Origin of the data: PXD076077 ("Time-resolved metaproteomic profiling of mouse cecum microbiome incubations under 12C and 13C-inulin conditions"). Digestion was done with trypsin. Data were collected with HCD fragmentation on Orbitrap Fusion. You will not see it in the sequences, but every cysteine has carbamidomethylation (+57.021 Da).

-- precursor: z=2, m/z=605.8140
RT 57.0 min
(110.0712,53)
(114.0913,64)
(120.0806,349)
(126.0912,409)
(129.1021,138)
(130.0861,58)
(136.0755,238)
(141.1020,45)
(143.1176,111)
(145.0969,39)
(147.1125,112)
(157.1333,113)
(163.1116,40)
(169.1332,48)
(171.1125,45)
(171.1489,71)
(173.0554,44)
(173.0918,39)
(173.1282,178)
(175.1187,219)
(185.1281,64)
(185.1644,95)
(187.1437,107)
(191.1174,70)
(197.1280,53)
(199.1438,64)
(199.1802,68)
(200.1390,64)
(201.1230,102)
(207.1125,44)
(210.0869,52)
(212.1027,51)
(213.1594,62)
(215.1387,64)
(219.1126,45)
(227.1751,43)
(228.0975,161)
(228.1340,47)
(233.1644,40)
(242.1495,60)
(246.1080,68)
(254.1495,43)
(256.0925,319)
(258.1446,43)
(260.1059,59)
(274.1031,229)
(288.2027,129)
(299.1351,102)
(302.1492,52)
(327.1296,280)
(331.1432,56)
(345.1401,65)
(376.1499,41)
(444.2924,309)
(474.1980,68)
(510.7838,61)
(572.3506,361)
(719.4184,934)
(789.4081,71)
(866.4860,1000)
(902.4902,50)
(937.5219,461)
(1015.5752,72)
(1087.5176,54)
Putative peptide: DGTAFFQGVIR - secure
Mods: none; Calculated mass: 1209.6142 Da; Precursor error: -0.6 ppm; Cleavages seen: 8 of 10; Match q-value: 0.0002
Peak assignments: 175.1187 [y(1)], 288.2027 [y(2)], 444.2924 [y(4)], 572.3506 [y(5)], 719.4184 [y(6)], 866.4860 [y(7)], 937.5219 [y(8)], 173.0554 [b(2)], 274.1031 [b(3)], 345.1401 [b(4)], 510.7838 [y(9)-H2O++], 256.0925 [b(3)-H2O], 327.1296 [b(4)-H2O], 474.1980 [b(5)-H2O], 246.1080 [a(3)], 145.0969 [internal TA-CO], 173.0918 [internal TA], 185.1644 [internal VI-CO], 191.1174 [internal AF-CO], 213.1594 [internal VI], 219.1126 [internal AF], 120.0806 [immonium F]